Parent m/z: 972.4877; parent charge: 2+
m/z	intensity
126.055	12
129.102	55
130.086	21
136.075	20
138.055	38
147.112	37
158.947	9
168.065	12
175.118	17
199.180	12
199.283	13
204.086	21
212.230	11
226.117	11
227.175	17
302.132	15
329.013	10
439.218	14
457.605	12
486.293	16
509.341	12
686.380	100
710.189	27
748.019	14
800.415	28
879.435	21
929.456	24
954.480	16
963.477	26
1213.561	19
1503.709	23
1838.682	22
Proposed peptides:
1. LLTASSSAYSYNPQNSIK (prob. 90%)
PTMs: none | Molecular formula: C85H134N22O30 | Precursor error: -1.4 ppm | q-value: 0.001 | Precursor neutral mass: 1942.961 Da
Annotated peaks: 686.380 = y6, 129.102 = y1-H2O, 147.112 = y1, 800.415 = y7, 963.477 = y8, 130.086 = y1-NH3, 136.075 = imm. Y, 1213.561 = y10, 227.175 = b2, 486.293 = b5, 199.180 = a2, 226.117 = int. PQ

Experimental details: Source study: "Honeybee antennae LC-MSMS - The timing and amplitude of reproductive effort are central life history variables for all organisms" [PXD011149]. Taxon: Apis mellifera. The study asks why honey bees selected for royal jelly production raise far more queens, focusing on sensory differences in nurse bees. Antennal proteomes of nurse bees from unselected Italian bees and royal jelly bees (3 colonies each) were compared by label-free quantification. Digestion was done with trypsin. Instrument used: Q Exactive.